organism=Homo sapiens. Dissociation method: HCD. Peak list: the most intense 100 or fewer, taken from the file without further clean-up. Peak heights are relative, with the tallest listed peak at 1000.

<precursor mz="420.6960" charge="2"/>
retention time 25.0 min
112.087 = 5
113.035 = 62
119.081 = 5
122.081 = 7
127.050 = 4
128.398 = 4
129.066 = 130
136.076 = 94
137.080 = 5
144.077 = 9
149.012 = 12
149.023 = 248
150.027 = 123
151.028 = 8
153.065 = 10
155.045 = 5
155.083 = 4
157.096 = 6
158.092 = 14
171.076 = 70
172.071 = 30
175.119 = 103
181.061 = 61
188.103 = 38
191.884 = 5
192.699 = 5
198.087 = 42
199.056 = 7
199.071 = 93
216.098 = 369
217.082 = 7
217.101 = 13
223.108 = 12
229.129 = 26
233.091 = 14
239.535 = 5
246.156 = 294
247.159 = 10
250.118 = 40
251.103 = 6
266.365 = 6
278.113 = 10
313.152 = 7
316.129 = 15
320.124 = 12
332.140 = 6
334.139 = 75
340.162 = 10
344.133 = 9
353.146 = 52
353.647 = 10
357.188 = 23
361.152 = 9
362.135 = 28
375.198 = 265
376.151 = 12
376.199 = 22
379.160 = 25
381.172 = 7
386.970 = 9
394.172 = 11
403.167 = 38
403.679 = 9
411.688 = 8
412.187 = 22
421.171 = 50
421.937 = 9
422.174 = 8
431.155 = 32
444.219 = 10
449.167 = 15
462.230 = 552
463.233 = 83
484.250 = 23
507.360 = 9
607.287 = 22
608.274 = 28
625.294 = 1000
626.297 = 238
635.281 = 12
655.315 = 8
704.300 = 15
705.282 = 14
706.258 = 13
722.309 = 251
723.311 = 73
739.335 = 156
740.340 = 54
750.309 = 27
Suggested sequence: TNYSEAR (prob. 99%)
PTMs: none
Elemental formula: C34H53N11O14
Error: +0.1 ppm
Cleavages seen: 6 of 6
From protein: Transmembrane protein 51 (TMEM51, Q9NW97)
Species: Homo sapiens
Order not fixed by the main ion series: none
Peak annotations:
mz,ion
175.119,y1
246.156,y2
375.198,y3
462.230,y4
625.294,y5
313.152,y5^2
739.335,y6
216.098,b2
379.160,b3
158.092,y1-NH3
229.129,y2-NH3
357.188,y3-H2O
444.219,y4-H2O
223.108,y4-NH3^2
607.287,y5-H2O
722.309,y6-NH3
198.087,b2-H2O
199.071,b2-NH3
361.152,b3-H2O
362.135,b3-NH3
449.167,b4-NH3
188.103,a2
411.688,p-H2O^2
412.187,p-NH3^2
217.082,SE internal
233.091,YS-H2O internal
250.118,NY-CO internal
251.103,YS internal
278.113,NY internal
112.087,Imm-R-NH3
136.076,Imm-Y
137.080,Imm-Y M+1
217.101,b2 M+1
247.159,y2 M+1
376.199,y3 M+1
463.233,y4 M+1
626.297,y5 M+1
723.311,y6-NH3 M+1
740.340,y6 M+1